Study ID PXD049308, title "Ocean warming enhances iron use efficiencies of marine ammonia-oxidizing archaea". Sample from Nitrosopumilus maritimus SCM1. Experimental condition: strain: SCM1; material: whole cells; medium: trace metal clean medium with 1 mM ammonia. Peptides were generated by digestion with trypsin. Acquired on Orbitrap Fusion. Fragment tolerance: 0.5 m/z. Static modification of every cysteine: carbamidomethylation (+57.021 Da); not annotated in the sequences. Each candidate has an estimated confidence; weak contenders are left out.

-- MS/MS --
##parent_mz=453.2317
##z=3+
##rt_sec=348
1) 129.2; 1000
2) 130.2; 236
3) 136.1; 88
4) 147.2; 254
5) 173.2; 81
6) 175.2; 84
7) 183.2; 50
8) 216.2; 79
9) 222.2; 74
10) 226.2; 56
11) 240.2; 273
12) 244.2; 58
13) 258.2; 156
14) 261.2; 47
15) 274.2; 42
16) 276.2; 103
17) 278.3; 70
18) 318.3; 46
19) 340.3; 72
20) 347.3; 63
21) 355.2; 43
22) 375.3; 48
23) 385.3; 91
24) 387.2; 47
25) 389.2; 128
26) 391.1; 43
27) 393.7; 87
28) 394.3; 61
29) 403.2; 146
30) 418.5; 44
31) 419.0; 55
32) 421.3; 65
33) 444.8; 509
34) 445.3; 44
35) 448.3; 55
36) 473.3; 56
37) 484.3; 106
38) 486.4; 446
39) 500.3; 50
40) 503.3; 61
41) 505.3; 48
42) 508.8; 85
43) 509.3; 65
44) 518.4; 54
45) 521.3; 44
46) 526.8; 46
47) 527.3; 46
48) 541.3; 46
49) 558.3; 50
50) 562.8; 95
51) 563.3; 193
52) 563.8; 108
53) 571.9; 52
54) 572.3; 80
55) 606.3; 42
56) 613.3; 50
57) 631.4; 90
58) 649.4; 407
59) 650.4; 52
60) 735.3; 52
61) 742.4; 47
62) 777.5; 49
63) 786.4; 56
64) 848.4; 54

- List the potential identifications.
  SKQEVHEEIMK
Reliability: high

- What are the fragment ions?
  147.2: y1
278.3: y2
649.4: y5
786.4: y6
393.7: y6 2+
571.9: y9 2+
216.2: b2
473.3: b4
572.3: b5
484.3: b8 2+
606.3: b10 2+
129.2: y1-H2O
503.3: y4-NH3
631.4: y5-H2O
562.8: y9-H2O 2+
650.4: y5 M+1

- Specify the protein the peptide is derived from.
  Probable thymidylate kinase (tmk, A9A2S6), residues 175 to 185.

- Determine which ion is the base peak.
  That's y1-H2O at m/z 129.2, in other words the last residue (K), charge 1+ after loss of water.